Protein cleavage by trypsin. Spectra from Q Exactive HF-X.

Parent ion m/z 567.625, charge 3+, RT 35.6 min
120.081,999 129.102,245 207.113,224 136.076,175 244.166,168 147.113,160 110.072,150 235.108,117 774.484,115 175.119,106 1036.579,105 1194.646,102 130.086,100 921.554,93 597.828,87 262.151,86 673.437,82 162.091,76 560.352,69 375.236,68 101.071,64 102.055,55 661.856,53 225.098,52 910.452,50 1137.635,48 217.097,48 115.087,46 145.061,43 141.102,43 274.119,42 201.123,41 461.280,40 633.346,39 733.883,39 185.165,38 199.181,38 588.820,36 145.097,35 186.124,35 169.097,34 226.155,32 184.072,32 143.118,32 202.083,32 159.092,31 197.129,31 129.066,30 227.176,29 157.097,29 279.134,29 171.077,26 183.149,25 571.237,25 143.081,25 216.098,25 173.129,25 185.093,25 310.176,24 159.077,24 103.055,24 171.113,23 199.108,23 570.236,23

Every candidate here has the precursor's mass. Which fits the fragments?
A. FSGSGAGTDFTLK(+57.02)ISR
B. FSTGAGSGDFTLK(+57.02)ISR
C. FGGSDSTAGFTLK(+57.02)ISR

It is A, FSGSGAGTDFTLK(+57.02)ISR. In terms of matched b and y ions, the counts are 16 for A, 11 for B and 8 for C.

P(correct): 90%
Annotation:
  101.07 internal GA-28
  120.08 imm. F
  129.07 internal GA
  145.06 internal SG
  159.08 internal GT
  173.13 internal IS-28
  175.12 y_1
  184.07 internal GSG-18
  201.12 internal IS
  202.08 internal GSG
  207.11 a_2
  216.10 internal SGA
  217.10 b_2-18
  235.11 b_2
  262.15 y_2
  274.12 b_3-18
  375.24 y_3
  461.28 y_7^2
  560.35 y_4
  588.82 y_10-18^2
  597.83 y_10^2
  633.35 y_11^2
  661.86 y_12^2
  673.44 y_5
  733.88 y_14^2
  774.48 y_6
  921.55 y_7
  1036.58 y_8
  1137.64 y_9
  1194.65 y_10